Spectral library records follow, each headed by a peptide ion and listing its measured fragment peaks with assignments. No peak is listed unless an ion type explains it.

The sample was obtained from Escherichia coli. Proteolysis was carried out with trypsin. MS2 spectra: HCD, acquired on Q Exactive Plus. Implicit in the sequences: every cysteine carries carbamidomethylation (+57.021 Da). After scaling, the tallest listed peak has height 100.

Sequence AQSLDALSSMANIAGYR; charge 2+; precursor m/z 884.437
#1 173.1287	5 = SL-CO internal
#2 175.1190	11 = y1
#3 183.0764	14 = b2-NH3
#4 185.1287	5 = AL internal
#5 200.1031	31 = b2
#6 201.1231	4 = SL internal
#7 269.1243	18 = b3-H2O
#8 287.1349	18 = b3
#9 300.1549	5 = LDA internal
#10 316.1497	10 = SLD internal
#11 338.1826	3 = y2
#12 370.2100	3 = ANIA internal
#13 382.2090	7 = b4-H2O
#14 387.1870	8 = SLDA internal
#15 395.2031	17 = y3
#16 444.2112	3 = QSLD internal
#17 466.2408	21 = y4
#18 497.2359	7 = b5-H2O
#19 515.2460	7 = b5
#20 568.2738	5 = b6-H2O
#21 579.3259	5 = y5
#22 586.2806	5 = b6
#23 671.3729	3 = a7
#24 681.3514	4 = b7-H2O
#25 693.3686	13 = y6
#26 699.3722	6 = b7
#27 764.4040	24 = y7
#28 895.4434	19 = y8
#29 982.4760	43 = y9
#30 1051.5023	4 = y10-H2O
#31 1069.5082	100 = y10
#32 1182.5938	41 = y11
#33 1253.6312	26 = y12
#34 1368.6571	37 = y13
#35 1481.7435	9 = y14
#36 1568.7726	20 = y15
Reliability: firm, 99%